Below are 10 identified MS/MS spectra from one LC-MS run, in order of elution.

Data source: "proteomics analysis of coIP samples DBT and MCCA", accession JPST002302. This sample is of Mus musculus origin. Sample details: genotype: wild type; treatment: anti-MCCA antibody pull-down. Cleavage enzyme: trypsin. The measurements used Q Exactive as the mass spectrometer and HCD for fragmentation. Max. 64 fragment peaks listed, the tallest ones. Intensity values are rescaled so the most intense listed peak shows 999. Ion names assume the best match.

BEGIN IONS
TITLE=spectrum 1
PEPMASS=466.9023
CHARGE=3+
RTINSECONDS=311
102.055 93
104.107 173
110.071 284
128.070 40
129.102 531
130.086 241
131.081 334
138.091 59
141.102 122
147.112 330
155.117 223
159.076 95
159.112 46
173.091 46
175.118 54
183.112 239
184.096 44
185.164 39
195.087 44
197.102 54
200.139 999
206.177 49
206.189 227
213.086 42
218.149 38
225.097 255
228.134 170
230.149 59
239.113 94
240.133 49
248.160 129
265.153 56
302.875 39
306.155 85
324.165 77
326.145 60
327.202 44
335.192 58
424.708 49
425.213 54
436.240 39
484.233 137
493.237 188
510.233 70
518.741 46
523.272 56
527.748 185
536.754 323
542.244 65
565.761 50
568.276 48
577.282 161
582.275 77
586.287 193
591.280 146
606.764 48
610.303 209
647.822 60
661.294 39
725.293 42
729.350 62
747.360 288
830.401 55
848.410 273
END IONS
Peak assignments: y1+ (147.112), y2+ (248.160), y3+ (335.192), y4+ (436.240), y5+ (523.272), y6+ (610.303), y7+ (747.360), y8+ (848.410), y8++ (424.708), y9++ (493.237), y10++ (536.754), y11++ (586.287), b2+ (228.134), b3+ (327.202), y1-H2O+ (129.102), y1-NH3+ (130.086), y2-H2O+ (230.149), y7-H2O+ (729.350), y8-H2O+ (830.401), y9-H2O++ (484.233), y10-H2O++ (527.748), y11-H2O++ (577.282), a2+ (200.139), int. SH-CO (197.102), int. SH (225.097), int. HT (239.113), int. VSH-H2O (306.155), int. VSH (324.165), int. SHT (326.145), int. VSHT (425.213), imm. H (110.071)
Top hit: NLVSHTHSSTSTK
How sure: firm, 99%
Organism: Mus musculus

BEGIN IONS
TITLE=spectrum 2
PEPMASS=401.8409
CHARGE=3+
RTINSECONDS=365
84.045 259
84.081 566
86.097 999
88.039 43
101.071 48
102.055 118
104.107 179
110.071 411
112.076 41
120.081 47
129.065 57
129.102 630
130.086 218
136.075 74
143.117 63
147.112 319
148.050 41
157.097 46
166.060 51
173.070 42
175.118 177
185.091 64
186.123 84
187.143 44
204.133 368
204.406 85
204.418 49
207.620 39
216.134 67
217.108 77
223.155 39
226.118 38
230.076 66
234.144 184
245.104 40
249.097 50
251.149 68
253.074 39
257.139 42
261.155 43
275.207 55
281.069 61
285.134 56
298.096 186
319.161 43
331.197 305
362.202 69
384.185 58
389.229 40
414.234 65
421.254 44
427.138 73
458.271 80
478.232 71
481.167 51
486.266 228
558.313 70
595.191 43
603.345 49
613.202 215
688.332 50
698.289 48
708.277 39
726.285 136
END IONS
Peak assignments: y1+ (147.112), y2+ (234.144), y3+ (331.197), y4+ (478.232), b2+ (298.096), b3+ (427.138), b5+ (613.202), b6+ (726.285), y1-H2O+ (129.102), y1-NH3+ (130.086), y2-H2O+ (216.134), y3-H2O++ (157.097), y4-CH4SO+ (414.234), b5-H2O+ (595.191), b6-H2O+ (708.277), a6+ (698.289), int. PS (185.091), imm. E-H2O (84.045), imm. K-NH3 (84.081), imm. L/I (86.097), imm. E (102.055), imm. H (110.071)
Top hit: C(+57.02)HEEGLM(+15.99)PSK
How sure: firm, 99%
Organism: Mus musculus

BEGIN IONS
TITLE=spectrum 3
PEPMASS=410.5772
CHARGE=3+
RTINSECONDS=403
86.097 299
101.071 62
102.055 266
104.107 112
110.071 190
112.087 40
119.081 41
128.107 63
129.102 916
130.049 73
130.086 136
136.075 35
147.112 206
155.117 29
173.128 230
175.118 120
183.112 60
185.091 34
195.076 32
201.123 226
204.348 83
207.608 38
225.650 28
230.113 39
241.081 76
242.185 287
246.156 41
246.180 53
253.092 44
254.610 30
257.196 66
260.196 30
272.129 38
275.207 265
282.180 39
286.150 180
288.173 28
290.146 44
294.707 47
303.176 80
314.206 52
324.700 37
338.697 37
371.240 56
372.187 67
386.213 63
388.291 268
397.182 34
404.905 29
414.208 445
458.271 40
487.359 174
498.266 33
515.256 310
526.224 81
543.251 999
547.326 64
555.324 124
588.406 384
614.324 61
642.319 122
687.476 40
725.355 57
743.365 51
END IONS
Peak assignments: y1+ (147.112), y2+ (275.207), y3+ (388.291), y4+ (487.359), y5+ (588.406), y5++ (294.707), y6+ (687.476), b2+ (286.150), b3+ (414.208), b3++ (207.608), b4+ (543.251), b4++ (272.129), b5+ (642.319), b6+ (743.365), b6++ (372.187), y1-H2O+ (129.102), y1-NH3+ (130.086), y2-H2O+ (257.196), b3-NH3+ (397.182), b4-NH3+ (526.224), b6-H2O+ (725.355), a3+ (386.213), a4+ (515.256), a5+ (614.324), parent-NH3+++ (404.905), int. VT-CO (173.128), int. VT-H2O (183.112), int. VT (201.123), int. LK (242.185), int. TVL (314.206), imm. L/I (86.097), imm. Q (101.071), imm. E (102.055), imm. R-NH3 (112.087)
Top hit: REQEVTVLKK
How sure: firm, 99%
Organism: Mus musculus

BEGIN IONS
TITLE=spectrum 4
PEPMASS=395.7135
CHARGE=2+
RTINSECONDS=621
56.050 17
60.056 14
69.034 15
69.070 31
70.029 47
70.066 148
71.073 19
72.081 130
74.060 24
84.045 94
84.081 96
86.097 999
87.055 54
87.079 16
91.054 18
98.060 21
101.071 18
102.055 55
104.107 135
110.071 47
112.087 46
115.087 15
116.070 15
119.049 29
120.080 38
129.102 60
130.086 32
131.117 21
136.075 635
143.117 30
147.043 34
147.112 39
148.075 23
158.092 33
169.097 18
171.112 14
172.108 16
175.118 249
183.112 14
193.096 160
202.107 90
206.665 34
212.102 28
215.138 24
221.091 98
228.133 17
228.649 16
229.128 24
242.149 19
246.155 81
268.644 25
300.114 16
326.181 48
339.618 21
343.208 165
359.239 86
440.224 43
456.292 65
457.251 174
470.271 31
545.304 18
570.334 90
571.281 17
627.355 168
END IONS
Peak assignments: y1+ (175.118), y2+ (246.155), y3+ (343.208), y4+ (457.251), y4++ (229.128), y5+ (570.334), y6+ (627.355), b2+ (221.091), y1-NH3+ (158.092), y3-NH3+ (326.181), y4-NH3+ (440.224), a2+ (193.096), int. GI-CO (143.117), int. PA (169.097), int. GI (171.112), int. NP (212.102), int. IN (228.133), imm. P (70.066), imm. L/I (86.097), imm. N (87.055), imm. R-NH3 (112.087), imm. Y (136.075)
Top hit: YGINPAR
How sure: firm, 99%
Organism: Mus musculus

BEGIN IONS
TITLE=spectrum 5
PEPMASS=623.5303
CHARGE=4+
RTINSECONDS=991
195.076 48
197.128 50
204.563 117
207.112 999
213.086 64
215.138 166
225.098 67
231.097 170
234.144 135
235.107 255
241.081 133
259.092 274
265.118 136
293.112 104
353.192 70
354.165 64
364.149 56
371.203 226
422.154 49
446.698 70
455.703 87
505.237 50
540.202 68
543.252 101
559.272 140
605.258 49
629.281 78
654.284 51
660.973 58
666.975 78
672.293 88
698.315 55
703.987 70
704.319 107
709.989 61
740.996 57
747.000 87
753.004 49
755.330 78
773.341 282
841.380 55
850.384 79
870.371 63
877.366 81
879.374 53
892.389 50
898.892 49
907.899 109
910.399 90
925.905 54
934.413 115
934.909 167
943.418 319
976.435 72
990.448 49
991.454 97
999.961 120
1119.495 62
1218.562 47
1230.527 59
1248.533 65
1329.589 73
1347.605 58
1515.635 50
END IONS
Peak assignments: y2+ (234.144), y3+ (371.203), y5+ (543.252), y6+ (672.293), y7+ (773.341), y8+ (910.399), y8++ (455.703), y9++ (505.237), y14++ (850.384), y15++ (907.899), y16++ (943.418), y16+++ (629.281), y17++ (999.961), y17+++ (666.975), y18+++ (709.989), y19+++ (753.004), b2+ (235.107), b3+ (364.149), y3-H2O+ (353.192), y6-H2O+ (654.284), y7-H2O+ (755.330), y8-H2O+ (892.389), y8-H2O++ (446.698), y9-H2O+ (991.454), y14-H2O++ (841.380), y15-H2O++ (898.892), y16-H2O++ (934.413), y16-NH3++ (934.909), a2+ (207.112), int. TE-H2O (213.086), int. HS (225.098), int. TE (231.097), int. EE-H2O (241.081), int. EE (259.092), int. YE-CO (265.118), int. YE (293.112), int. YEE (422.154)
Top hit: AYEEIADEERFEVHTEGDHSK
How sure: firm, 99%
Organism: Mus musculus

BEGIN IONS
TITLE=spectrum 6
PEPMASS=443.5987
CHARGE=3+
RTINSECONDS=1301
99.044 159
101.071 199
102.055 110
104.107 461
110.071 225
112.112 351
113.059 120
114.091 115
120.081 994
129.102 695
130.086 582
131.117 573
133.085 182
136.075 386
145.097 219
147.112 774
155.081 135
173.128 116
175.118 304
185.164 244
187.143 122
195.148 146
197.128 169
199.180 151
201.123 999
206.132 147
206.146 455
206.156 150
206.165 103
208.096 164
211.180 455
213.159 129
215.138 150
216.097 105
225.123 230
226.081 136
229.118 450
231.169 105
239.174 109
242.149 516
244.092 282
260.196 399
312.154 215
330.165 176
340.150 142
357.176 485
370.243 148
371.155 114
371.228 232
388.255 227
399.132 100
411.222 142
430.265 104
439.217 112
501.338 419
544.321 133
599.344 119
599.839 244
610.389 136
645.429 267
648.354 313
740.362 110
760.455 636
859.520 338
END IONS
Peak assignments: y1+ (147.112), y2+ (260.196), y3+ (388.255), y4+ (501.338), y7+ (859.520), y7++ (430.265), b3+ (357.176), y1-H2O+ (129.102), y1-NH3+ (130.086), y3-H2O+ (370.243), y3-NH3+ (371.228), y10-H2O++ (599.344), y10-NH3++ (599.839), b2-H2O+ (225.123), b3-NH3+ (340.150), a2+ (215.138), imm. Q (101.071), imm. E (102.055)
Top hit: IENLEKTLQLK
How sure: firm, 99%
Organism: Mus musculus

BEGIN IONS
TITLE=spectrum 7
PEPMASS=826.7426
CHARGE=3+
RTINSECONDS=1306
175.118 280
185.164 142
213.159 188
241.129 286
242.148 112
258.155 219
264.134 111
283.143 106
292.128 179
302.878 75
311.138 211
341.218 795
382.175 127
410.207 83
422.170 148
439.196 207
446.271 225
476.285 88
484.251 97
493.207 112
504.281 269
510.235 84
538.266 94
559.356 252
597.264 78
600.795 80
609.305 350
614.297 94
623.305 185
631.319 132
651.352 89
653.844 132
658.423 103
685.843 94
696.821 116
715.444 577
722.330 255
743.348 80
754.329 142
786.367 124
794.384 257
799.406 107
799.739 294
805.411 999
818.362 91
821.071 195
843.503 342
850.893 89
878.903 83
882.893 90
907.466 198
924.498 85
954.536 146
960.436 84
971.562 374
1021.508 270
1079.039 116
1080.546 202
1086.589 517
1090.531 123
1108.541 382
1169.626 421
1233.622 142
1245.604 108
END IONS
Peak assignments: y1+ (175.118), y4+ (446.271), y5+ (559.356), y6+ (658.423), y7+ (715.444), y8+ (843.503), y9+ (971.562), y10+ (1086.589), y11+ (1233.622), y12++ (685.843), b2+ (258.155), b4+ (484.251), b5+ (631.319), b6+ (794.384), b7+ (907.466), b8+ (1021.508), b9+ (1108.541), b10+ (1245.604), b10++ (623.305), b11++ (696.821), b12++ (754.329), b13++ (818.362), b16++ (960.436), y9-NH3+ (954.536), y11-CH4SO+ (1169.626), y12-CH4SO++ (653.844), b2-NH3+ (241.129), b5-NH3+ (614.297), b9-H2O+ (1090.531), a9+ (1080.546), parent-CH4SO+++ (805.411), parent-NH3+++ (821.071), int. VI-CO (185.164), int. VI (213.159), int. FY-CO (283.143), int. FY (311.138), int. FYLN (538.266)
Top hit: TRPEFYLNSHM(+15.99)DQQGVISAIR
How sure: firm, 99%
Organism: Mus musculus

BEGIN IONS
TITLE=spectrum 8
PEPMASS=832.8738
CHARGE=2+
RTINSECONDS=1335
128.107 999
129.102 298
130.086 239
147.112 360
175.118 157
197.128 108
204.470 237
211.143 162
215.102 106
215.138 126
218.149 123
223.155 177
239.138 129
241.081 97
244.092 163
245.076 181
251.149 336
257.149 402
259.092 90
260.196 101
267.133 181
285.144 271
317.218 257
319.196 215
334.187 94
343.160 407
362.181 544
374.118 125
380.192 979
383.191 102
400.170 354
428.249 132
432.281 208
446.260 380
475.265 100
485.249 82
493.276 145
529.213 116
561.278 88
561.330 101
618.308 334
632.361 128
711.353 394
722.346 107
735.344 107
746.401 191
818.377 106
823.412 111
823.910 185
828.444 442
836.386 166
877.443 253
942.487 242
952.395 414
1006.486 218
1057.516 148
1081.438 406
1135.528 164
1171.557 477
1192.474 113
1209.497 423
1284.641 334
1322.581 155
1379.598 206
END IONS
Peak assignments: y1+ (175.118), y3+ (485.249), y5+ (735.344), y7+ (952.395), y8+ (1081.438), y9+ (1209.497), y10+ (1322.581), b2+ (215.102), b3+ (343.160), y9-NH3+ (1192.474)
Top hit: VDQLQEGC(+57.02)SYYFR
How sure: firm, 99%
Organism: Mus musculus

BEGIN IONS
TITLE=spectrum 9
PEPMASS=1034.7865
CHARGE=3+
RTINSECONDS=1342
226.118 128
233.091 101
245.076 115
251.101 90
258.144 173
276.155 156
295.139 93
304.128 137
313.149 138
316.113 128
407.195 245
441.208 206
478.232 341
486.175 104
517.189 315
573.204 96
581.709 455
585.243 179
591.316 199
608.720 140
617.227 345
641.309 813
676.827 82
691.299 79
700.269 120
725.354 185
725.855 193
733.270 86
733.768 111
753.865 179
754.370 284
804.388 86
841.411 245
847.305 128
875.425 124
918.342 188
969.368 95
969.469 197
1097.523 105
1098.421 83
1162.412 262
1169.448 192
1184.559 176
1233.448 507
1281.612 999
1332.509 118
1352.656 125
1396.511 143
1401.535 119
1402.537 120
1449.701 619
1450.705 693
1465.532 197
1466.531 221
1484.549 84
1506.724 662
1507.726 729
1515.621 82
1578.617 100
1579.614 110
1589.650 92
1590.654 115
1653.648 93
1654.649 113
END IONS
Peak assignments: y2+ (276.155), y3+ (407.195), y4+ (478.232), y5+ (591.316), y7+ (841.411), y8+ (969.469), y9+ (1097.523), y10+ (1184.559), y11+ (1281.612), y11++ (641.309), y12+ (1352.656), y12++ (676.827), y13+ (1449.701), y13++ (725.354), y14+ (1506.724), y14++ (753.865), b4+ (486.175), b5+ (585.243), b6+ (700.269), b7+ (847.305), b8+ (918.342), b9++ (517.189), b10+ (1162.412), b10++ (581.709), b11+ (1233.448), b11++ (617.227), b12+ (1396.511), b15+ (1653.648), y2-H2O+ (258.144), b9-CH4SO+ (969.368), b11-CH4SO+ (1169.448), b11-NH3++ (608.720), b12-CH4SO+ (1332.509), b13-H2O+ (1465.532), b13-H2O++ (733.270), b13-NH3++ (733.768), b14-H2O+ (1578.617), b14-NH3+ (1579.614), b15-CH4SO+ (1589.650), int. GPA (226.118), int. YS-H2O (233.091), int. DE (245.076), int. YS (251.101), int. PSQ-H2O (295.139), int. PSQ (313.149), int. ADE (316.113), int. PSQQ (441.208), int. PSQQSY (691.299), y13++ iso1 (725.855), y14++ iso1 (754.370), y13+ iso1 (1450.705), b13-H2O+ iso1 (1466.531), y14+ iso1 (1507.726), b15-CH4SO+ iso1 (1590.654), b15+ iso1 (1654.649)
Top hit: NSM(+15.99)HVDM(+15.99)ADEAYSIGPAPSQQSYLAMEK
How sure: firm, 99%
Organism: Mus musculus

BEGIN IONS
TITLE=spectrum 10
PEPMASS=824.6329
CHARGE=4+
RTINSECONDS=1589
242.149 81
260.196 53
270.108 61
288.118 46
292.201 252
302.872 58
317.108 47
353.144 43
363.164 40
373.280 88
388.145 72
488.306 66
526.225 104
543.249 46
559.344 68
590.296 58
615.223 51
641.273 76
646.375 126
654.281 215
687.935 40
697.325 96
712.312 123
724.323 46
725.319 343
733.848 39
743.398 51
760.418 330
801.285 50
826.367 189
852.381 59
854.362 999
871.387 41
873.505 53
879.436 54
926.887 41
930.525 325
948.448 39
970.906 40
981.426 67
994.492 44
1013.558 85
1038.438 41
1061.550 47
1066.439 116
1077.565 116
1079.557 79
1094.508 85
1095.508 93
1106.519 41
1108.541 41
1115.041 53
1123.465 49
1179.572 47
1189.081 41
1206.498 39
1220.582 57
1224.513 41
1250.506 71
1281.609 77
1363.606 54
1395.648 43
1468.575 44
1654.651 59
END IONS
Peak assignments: y2+ (260.196), y3+ (373.280), y4+ (488.306), y5+ (559.344), y6+ (646.375), y7+ (760.418), y8+ (873.505), y9+ (930.525), b4+ (543.249), b7+ (871.387), y7-NH3+ (743.398), b4-NH3+ (526.225), b5-NH3+ (654.281), b6-NH3+ (725.319), b6-NH3++ (363.164), b7-NH3+ (854.362), b9-NH3+ (1066.439), b10-NH3+ (1123.465), b11-NH3+ (1224.513), b13-NH3+ (1468.575), b15-NH3+ (1654.651), b18-NH3++ (970.906), int. PDG (270.108), int. GTE (288.118), int. NSAD (388.145), int. PDGTED (615.223)
Top hit: QREEQAEPDGTEDADKSAYLMGLNSADLLK isolated at M+1
How sure: good, 90%